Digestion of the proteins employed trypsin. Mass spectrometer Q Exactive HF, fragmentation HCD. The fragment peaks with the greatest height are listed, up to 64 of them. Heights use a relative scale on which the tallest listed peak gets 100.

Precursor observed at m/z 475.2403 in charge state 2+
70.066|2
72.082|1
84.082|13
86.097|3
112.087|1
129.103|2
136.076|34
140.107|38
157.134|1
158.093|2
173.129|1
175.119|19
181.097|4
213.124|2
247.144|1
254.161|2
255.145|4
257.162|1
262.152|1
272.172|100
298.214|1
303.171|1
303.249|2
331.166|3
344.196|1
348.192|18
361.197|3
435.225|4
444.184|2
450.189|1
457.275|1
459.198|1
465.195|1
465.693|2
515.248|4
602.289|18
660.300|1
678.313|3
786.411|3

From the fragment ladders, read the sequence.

Neutral mass 948.466 Da (precursor m/z 475.2403, 2+).

Start at 19.018 (water plus a proton) and follow the y series from the C-terminus:
y1 175.119: +156.101 = R
y2 272.172: +97.053 = P
y? 602.289: +330.117 = a stretch of undetermined residues
y? 786.411: +184.122 = a gap that fits A + L/I (order open)
Difference between MH+ and the last y ion: 163.06 = Y

In the b series, reading runs from the N-terminus and begins at a proton (1.007):
b? 348.192: +347.185 = a stretch of undetermined residues
b? 435.225: +87.033 = S
b? 678.313: +243.088 = a gap that fits D + Q, or E + N, or G + W (order open)
From the last b ion to the whole peptide (MH+, less water): 253.15 = a gap that fits P + R (order open)

These singly charged ions give only part of the sequence: Y[184.122 Da]S[243.088 Da]PR.

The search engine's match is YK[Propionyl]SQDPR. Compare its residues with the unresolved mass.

K[Propionyl] accounts for the 184.122 gap (calc. 184.121).
QD accounts for the 243.088 gap (calc. 243.086).
Total: 948.466 Da calculated, 948.466 Da from the precursor.

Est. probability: 0.90
Assigned peaks:
272.172,y2
136.076,imm Y
175.119,y1
348.192,b2
602.289,y5
515.248,K[Propionyl]SQD internal
435.225,b3
255.145,y2-NH3
678.313,b5
786.411,y6
331.166,b2-NH3
70.066,imm P
254.161,y2-H2O
158.093,y1-NH3
112.087,imm R-NH3
660.300,b5-H2O